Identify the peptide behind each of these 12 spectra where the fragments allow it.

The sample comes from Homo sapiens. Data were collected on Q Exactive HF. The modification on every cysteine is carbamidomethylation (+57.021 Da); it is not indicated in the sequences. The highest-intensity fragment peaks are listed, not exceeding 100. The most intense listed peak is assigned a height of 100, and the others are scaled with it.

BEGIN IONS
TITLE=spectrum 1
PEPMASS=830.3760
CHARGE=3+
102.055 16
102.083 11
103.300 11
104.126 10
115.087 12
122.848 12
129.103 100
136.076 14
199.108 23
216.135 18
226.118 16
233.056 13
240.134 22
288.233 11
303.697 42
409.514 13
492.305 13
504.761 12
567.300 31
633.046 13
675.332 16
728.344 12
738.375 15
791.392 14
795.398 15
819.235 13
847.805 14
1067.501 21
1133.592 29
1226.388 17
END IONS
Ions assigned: -
Candidate peptides: not identified

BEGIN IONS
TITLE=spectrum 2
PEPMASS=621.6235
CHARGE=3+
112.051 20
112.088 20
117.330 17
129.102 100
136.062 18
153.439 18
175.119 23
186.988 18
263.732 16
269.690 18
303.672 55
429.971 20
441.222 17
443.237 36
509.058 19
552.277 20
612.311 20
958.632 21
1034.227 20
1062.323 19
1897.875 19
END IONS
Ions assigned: -
Candidate peptides: none found

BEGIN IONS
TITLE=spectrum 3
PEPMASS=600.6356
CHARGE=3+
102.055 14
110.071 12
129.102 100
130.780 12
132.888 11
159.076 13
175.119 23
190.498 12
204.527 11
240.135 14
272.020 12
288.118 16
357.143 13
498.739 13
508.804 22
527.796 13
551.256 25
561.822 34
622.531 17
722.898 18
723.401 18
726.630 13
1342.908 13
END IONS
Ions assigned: -
Candidate peptides: unassigned

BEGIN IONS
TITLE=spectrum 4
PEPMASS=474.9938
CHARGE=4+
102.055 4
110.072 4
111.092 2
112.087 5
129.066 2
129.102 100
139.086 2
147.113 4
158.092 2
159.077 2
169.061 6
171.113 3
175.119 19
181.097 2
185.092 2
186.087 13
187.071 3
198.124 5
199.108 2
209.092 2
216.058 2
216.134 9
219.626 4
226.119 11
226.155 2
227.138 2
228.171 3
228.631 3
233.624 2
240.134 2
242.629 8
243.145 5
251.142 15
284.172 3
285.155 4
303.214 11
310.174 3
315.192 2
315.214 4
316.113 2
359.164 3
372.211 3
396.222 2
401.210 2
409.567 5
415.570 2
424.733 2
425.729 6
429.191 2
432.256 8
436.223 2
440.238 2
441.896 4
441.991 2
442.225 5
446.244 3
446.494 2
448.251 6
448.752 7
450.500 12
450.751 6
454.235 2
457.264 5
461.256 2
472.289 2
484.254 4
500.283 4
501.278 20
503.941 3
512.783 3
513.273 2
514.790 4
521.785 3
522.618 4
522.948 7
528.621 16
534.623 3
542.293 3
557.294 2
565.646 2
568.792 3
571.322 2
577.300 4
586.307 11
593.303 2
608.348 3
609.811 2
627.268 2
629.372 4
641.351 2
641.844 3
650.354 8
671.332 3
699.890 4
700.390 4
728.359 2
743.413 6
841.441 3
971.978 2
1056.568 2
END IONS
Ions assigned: -
Candidate peptides: unknown

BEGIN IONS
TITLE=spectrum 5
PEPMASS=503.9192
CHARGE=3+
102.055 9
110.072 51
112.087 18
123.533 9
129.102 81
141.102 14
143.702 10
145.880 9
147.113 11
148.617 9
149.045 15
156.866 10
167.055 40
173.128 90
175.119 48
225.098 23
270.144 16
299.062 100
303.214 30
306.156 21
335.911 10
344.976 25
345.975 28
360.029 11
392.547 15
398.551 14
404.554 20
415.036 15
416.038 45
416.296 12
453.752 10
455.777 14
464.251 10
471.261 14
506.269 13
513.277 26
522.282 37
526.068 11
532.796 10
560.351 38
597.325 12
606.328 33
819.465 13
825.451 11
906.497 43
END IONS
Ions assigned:
mz,ion
175.12,y1 +R
303.21,y2 +K
416.30,y3 +L
560.35,y5 +GS
819.47,y8 +GTT
906.50,y9 +S
453.75,y9++
522.28,y10++ +H
513.28,y10-H2O++
606.33,y12-H3PO4++
270.14,b3-H3PO4
506.27,b5-H3PO4
173.13,a2
471.26,precursor-H3PO4+++
225.10,int(HS)
110.07,H immonium
112.09,R-NH3 immonium
Candidate peptides:
  SLS[Phospho]VHSGTTGSLKR - 0.80
  S[Phospho]LSVHSGTTGSLKR - 0.20
The site of the modification is ambiguous.
From protein: Serine/threonine/tyrosine-interacting protein (STYX, Q8WUJ0)
Organism: Homo sapiens

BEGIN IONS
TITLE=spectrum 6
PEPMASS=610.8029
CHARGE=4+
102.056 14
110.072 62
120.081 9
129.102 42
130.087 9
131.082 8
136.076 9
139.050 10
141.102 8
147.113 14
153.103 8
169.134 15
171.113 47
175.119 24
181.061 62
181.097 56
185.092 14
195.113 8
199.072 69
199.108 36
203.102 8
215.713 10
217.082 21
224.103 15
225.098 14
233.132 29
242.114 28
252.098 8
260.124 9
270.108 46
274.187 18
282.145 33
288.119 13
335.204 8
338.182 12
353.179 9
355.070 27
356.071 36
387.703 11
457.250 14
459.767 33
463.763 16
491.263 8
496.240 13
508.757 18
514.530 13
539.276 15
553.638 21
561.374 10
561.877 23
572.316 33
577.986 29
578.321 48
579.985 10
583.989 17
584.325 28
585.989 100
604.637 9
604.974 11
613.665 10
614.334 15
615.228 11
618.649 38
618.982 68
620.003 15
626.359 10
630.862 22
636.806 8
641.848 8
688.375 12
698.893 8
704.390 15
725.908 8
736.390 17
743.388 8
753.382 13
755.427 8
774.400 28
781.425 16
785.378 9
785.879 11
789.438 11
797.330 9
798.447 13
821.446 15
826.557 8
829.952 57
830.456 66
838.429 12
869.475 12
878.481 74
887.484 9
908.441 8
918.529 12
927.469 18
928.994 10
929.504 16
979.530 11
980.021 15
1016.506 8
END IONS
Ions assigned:
mz,ion
175.12,y1 +R
274.19,y2 +V
1016.51,y8
508.76,y8++
927.47,y16++
618.65,y16+++
217.08,b2 +[Acetyl]-SS
288.12,b3 +A
918.53,y8-H3PO4
459.77,y8-H3PO4++
630.86,y11-H3PO4++
688.38,y12-H3PO4++
781.43,y14-H3PO4++
829.95,y15-H3PO4++
878.48,y16-H3PO4++
979.53,y18-H3PO4++
199.07,b2-H2O
270.11,b3-H2O
102.06,a1
260.12,a3
282.15,int(PPS)
496.24,int(PPSVD)
626.36,int(PSVDKV)
120.08,F immonium
618.98,y16+++ isotope
830.46,y15-H3PO4++ isotope
980.02,y18-H3PO4++ isotope
Candidate peptides:
  [Acetyl]-SSAPTTPPSVDKVDGFSRKS[Phospho]VR - 0.50
  [Acetyl]-SSAPTTPPSVDKVDGFS[Phospho]RKSVR - 0.45
The site of the modification is ambiguous.
From protein: Serine/threonine-protein phosphatase 2A 56 kDa regulatory subunit epsilon isoform (PPP2R5E, Q16537)
Organism: Homo sapiens

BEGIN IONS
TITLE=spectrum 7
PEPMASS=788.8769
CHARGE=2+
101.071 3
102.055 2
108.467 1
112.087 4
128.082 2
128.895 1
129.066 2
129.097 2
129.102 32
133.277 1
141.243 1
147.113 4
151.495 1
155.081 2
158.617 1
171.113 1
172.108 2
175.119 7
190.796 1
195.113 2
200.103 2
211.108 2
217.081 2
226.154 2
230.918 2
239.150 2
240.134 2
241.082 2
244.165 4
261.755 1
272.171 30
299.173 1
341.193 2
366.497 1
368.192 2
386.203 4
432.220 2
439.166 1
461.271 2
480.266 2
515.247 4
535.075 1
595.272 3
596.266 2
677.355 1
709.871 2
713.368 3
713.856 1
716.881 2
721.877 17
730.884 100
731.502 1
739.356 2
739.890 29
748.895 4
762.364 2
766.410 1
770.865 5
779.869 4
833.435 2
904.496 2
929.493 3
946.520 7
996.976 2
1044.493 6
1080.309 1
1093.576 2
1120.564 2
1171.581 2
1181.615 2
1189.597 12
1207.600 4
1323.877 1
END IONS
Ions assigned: -
Candidate peptides: unassigned

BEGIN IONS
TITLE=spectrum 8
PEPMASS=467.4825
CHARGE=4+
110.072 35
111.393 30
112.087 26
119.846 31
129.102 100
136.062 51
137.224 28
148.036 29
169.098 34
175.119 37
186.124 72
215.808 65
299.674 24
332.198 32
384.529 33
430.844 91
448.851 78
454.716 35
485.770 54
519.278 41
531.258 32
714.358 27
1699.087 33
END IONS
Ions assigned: -
Candidate peptides: unidentified

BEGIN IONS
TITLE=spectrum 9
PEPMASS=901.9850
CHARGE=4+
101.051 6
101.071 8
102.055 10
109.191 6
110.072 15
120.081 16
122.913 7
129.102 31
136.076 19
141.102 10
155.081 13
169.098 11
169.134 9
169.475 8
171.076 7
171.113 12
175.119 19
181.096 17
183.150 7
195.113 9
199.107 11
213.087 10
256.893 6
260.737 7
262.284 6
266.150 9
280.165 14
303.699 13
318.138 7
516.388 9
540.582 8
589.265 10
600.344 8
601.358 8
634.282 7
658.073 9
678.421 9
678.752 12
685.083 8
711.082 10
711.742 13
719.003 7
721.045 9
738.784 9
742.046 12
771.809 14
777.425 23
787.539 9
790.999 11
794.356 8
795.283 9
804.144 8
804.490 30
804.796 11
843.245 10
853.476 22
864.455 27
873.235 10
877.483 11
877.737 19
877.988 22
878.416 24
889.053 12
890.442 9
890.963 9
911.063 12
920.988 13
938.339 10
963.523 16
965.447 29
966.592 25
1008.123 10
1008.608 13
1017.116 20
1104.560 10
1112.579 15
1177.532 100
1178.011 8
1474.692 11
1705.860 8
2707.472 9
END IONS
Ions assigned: -
Candidate peptides: unknown

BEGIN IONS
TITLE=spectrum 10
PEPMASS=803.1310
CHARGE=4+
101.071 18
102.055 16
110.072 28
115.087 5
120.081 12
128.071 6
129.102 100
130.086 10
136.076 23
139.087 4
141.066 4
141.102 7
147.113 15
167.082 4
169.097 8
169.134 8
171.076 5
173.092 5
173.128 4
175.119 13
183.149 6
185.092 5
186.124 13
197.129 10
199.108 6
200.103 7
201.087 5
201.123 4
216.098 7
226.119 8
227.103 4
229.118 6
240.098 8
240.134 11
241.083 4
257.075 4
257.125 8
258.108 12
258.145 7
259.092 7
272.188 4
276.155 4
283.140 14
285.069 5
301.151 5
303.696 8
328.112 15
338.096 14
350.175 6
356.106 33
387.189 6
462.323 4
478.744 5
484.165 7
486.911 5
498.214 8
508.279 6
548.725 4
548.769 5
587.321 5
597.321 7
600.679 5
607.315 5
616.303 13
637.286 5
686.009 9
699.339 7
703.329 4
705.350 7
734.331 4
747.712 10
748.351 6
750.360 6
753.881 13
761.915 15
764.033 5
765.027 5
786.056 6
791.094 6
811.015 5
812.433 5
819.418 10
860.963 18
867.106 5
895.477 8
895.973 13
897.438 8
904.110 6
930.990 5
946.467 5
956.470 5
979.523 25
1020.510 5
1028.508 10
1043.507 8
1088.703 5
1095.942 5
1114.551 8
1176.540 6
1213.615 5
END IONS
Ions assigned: -
Candidate peptides: not identified

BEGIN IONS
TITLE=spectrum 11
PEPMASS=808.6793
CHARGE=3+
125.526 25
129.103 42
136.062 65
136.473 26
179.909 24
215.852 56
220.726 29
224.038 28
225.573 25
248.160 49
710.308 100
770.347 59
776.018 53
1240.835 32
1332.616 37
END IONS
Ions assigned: -
Candidate peptides: no reliable match

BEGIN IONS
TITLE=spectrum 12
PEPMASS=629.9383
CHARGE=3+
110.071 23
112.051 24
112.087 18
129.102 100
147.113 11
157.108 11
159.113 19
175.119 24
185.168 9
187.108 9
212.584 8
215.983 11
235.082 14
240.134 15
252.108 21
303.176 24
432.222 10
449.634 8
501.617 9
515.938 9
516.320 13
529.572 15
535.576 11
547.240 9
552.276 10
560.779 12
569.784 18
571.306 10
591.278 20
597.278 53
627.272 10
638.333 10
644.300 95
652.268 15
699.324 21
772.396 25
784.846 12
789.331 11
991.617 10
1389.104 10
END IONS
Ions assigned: -
Candidate peptides: no reliable match